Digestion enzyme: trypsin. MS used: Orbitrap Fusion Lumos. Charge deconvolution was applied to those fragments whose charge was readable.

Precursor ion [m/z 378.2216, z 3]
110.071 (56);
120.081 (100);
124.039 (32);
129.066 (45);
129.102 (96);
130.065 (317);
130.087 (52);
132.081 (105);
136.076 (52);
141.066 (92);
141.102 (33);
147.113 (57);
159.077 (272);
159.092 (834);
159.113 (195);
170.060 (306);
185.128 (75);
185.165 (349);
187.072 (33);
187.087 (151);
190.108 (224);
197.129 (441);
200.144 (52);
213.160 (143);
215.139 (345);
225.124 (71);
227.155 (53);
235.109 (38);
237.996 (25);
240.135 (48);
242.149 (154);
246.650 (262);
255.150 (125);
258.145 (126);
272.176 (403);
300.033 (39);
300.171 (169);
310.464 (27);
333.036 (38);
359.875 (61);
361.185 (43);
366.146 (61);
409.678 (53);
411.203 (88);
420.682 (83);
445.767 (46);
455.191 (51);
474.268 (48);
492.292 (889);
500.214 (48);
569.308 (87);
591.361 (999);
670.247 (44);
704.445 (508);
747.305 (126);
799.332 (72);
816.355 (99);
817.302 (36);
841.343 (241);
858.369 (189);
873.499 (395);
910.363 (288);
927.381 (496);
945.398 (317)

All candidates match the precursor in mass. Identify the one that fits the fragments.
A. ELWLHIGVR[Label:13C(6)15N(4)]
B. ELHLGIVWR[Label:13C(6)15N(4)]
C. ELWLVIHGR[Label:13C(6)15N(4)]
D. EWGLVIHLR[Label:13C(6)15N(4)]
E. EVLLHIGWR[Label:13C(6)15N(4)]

C, namely ELWLVIHGR[Label:13C(6)15N(4)]. Matches among the b and y ions: 4 for A, 2 for B, 8 for C, 1 for D and 1 for E.

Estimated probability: 99%
Peaks accounted for: 185.13 y1 +R[Label:13C(6)15N(4)], 242.15 y2 +G, 190.11 y3^2 +H, 492.29 y4 +I, 246.65 y4^2, 591.36 y5 +V, 704.45 y6 +L, 445.77 y7^2 +W, 225.12 b2-H2O, 411.20 b3-H2O, 873.50 b7-H2O, 215.14 a2, 185.17 internal LV-CO, 213.16 internal LV, 272.18 internal LW-CO, 300.17 internal LW, 110.07 immonium H, 159.09 immonium W